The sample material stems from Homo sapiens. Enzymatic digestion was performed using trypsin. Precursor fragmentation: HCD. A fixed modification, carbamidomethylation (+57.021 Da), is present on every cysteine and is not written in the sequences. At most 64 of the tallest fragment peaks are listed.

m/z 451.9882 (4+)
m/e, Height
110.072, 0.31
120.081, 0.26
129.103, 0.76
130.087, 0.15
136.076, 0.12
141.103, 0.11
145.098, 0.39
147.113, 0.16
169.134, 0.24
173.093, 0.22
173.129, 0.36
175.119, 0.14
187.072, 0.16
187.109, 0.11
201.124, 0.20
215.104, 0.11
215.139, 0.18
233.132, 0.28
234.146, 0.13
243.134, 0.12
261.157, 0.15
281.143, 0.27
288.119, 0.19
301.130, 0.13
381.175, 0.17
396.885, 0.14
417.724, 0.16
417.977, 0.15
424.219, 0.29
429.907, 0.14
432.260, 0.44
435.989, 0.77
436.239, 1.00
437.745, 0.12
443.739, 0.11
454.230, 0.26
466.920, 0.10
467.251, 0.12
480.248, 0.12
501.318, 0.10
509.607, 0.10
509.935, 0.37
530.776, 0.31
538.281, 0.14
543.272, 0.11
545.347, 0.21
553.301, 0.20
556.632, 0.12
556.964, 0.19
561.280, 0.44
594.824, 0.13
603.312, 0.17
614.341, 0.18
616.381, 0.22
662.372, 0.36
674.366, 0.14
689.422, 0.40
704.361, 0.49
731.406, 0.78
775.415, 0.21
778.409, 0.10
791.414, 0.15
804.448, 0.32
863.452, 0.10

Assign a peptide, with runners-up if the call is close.
M(ox)IQEVKGEVTIHYNK - 99%

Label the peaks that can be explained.
| m/z | ion |
|---|---|
| 110.072 | immonium H |
| 129.103 | y(1)-H2O |
| 130.087 | y(1)-NH3 |
| 136.076 | immonium Y |
| 147.113 | y(1) |
| 233.132 | a(2) |
| 261.157 | y(2) |
| 281.143 | y(4)²⁺ |
| 396.885 | y(10)³⁺ |
| 424.219 | y(3) |
| 429.907 | y(11)³⁺ |
| 435.989 | precursor-CH4SO⁴⁺ |
| 436.239 | precursor-CH4SO⁴⁺ iso1 |
| 437.745 | y(7)²⁺ |
| 454.230 | b(4)-CH4SO |
| 530.776 | y(9)²⁺ |
| 543.272 | y(4)-H2O |
| 553.301 | y(14)³⁺ |
| 561.280 | y(4) |
| 594.824 | y(10)²⁺ |
| 674.366 | y(5) |
| 775.415 | y(6) |